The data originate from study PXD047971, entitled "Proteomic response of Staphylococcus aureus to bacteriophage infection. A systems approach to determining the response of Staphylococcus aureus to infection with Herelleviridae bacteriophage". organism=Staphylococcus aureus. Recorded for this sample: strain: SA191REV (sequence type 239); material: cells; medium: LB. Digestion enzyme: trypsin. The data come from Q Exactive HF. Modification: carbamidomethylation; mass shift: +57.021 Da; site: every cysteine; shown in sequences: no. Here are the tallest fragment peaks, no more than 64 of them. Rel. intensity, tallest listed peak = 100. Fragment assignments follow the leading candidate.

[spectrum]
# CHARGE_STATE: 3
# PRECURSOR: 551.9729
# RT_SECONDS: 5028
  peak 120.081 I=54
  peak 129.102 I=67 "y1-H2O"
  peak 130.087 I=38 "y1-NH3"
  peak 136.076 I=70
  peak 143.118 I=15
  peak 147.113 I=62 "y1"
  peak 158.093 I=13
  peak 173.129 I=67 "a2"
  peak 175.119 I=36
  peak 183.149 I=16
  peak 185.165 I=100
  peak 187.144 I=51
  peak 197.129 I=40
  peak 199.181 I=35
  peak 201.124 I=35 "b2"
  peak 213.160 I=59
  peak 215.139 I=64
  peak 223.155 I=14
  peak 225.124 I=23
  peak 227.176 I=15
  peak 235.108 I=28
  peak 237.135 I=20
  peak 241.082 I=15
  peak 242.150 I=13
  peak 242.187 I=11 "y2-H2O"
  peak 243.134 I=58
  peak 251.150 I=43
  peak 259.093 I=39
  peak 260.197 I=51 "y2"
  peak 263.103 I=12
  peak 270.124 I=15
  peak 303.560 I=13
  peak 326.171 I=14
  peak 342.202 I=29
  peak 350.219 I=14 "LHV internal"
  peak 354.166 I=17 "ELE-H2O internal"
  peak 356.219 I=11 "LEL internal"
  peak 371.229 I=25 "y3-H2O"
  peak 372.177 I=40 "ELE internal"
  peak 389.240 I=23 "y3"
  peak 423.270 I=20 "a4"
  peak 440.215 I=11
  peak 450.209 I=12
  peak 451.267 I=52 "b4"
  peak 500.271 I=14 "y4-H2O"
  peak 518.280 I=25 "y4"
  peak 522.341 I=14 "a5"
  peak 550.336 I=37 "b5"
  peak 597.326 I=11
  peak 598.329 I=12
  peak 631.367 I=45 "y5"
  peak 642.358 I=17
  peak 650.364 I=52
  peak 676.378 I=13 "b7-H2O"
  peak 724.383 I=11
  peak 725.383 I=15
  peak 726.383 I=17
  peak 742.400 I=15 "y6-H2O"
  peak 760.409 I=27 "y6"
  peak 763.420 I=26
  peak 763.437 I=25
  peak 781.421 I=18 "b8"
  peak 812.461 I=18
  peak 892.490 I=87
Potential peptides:
* SLLHVSGSLELEELK: 0.99
Modifications: none
Elemental formula: C73H124N18O25
Theoretical neutral mass: 1652.8985 Da
Precursor mass error: -1.0 ppm
Matched intensity: 38%
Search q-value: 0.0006
Neutral mass: 1652.897 Da
Residues whose order the peaks leave open: S1-L2, L3-H4, S6-S8